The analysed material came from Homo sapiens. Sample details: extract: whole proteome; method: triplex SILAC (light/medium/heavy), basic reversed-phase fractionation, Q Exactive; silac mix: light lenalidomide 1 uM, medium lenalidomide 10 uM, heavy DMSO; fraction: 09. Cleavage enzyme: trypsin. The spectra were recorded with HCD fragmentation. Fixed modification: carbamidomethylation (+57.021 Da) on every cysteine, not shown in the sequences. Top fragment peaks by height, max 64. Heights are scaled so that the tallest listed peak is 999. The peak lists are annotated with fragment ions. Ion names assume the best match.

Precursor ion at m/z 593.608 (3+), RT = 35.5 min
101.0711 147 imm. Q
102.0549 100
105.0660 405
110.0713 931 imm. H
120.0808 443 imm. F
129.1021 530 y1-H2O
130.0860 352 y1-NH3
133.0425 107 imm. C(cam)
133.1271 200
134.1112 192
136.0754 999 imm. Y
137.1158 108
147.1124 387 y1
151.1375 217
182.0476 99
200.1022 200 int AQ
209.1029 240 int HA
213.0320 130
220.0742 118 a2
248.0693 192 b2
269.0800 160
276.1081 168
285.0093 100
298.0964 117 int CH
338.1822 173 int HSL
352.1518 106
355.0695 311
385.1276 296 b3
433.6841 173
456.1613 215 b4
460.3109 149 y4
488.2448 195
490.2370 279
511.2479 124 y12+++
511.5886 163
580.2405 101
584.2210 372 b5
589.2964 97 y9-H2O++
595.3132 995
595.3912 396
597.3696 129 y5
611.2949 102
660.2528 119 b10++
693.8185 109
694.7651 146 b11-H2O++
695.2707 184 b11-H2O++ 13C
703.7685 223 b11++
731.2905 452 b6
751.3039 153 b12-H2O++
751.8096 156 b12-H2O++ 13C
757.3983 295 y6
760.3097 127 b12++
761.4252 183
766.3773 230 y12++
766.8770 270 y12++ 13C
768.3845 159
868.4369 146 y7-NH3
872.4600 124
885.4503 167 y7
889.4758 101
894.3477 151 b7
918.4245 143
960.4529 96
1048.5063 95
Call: SCHAQFYQCHSLLK - 99%
Mods: only the fixed ones
Matched intensity: 62%
Protein: Zinc finger protein 276 (ZNF276, Q8N554)
Protein positions: 138-151
Precursor neutral mass: 1777.802 Da
Order not shown by the fragments: S1-C2